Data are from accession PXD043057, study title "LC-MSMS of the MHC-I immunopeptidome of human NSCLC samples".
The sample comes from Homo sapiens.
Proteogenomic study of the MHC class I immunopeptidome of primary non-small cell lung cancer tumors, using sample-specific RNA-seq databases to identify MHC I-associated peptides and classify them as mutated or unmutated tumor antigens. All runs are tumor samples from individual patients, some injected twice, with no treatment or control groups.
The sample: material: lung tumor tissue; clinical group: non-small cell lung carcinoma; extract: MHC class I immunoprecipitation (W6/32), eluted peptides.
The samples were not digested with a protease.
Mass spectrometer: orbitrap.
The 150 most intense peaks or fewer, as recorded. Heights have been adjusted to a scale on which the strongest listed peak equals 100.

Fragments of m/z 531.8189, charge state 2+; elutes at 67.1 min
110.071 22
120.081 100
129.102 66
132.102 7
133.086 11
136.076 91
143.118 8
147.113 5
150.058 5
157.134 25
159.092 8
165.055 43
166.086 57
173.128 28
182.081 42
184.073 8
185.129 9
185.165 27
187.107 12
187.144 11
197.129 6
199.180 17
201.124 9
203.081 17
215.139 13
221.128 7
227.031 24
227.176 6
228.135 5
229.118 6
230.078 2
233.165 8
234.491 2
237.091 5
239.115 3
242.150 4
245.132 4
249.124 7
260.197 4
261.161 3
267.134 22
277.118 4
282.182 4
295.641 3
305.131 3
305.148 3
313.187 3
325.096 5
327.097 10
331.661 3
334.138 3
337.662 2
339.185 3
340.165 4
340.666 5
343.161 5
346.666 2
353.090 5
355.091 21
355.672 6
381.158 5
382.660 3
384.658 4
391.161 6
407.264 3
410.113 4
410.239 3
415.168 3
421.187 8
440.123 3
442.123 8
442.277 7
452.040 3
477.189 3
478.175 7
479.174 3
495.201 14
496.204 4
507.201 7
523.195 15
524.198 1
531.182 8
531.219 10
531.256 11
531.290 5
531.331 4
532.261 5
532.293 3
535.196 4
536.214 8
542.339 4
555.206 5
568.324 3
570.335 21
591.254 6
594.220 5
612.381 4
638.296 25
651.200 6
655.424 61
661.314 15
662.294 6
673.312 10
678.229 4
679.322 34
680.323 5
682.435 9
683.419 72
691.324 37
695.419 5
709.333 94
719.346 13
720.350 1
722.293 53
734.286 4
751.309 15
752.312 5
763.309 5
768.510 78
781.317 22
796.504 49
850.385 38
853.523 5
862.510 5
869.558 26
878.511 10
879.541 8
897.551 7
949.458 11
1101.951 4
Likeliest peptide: ALTRAGILTF [99%]
Modified residues: none; Formula: C49H83N13O13; Monoisotopic mass: 1061.6233 Da; Precursor mass error: -0.1 ppm; Bond coverage: 6 of 9; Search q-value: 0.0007; Protein match: Collagen alpha-3(VI) chain (COL6A3, P12111); Measured neutral mass: 1061.623 Da
Fragment ions:
m/z 120.081: F immonium
m/z 157.134: a2
m/z 166.086: y1
m/z 185.129: b2
m/z 242.150: int(AGI)
m/z 249.124: y2-H2O
m/z 267.134: y2
m/z 442.277: b4
m/z 542.339: a6
m/z 570.335: b6
m/z 655.424: a7
m/z 683.419: b7
m/z 768.510: a8
m/z 796.504: b8
m/z 869.558: a9
m/z 878.511: y8
m/z 879.541: b9-H2O
m/z 897.551: b9